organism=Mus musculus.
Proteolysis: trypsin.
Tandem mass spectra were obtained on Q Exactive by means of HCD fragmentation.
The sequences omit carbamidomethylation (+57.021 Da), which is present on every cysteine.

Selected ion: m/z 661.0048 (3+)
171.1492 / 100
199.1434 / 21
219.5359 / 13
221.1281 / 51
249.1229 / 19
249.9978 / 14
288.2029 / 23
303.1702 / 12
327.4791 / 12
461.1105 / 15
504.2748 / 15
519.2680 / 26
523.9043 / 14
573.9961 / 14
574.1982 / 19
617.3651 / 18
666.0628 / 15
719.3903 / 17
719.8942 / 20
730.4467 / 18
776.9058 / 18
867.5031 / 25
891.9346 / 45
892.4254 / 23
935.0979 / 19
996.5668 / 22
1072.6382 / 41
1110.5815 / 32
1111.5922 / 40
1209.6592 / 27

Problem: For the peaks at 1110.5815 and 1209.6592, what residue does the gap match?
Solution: They sit 99.0777 apart, and that matches valine (V) (residue mass 99.0684).

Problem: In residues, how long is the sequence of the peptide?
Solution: It has 17 residues.

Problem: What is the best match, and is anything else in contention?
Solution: {"VVDDDDLVDQHLISELR": "firm"}

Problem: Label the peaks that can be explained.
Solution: {"171.1492": "a2", "199.1434": "b2", "288.2029": "y2", "504.2748": "y4", "617.3651": "y5", "719.3903": "y12++", "719.8942": "y12++ M+1", "730.4467": "y6", "776.9058": "y13++", "867.5031": "y7", "891.9346": "y15++", "1110.5815": "y9", "1111.5922": "y9 M+1", "1209.6592": "y10"}

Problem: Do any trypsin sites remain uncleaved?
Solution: No, none.

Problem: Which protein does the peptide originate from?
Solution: Coiled-coil domain-containing protein 80 (Ccdc80, Q8R2G6), residues 685 to 701.

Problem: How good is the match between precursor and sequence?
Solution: Calculation gives m/z 661.0006, hence an error of +6.3 ppm.

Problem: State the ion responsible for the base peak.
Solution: For m/z 171.1492, the assignment is a2: the first 2 residues (VV), charge 1+, minus CO.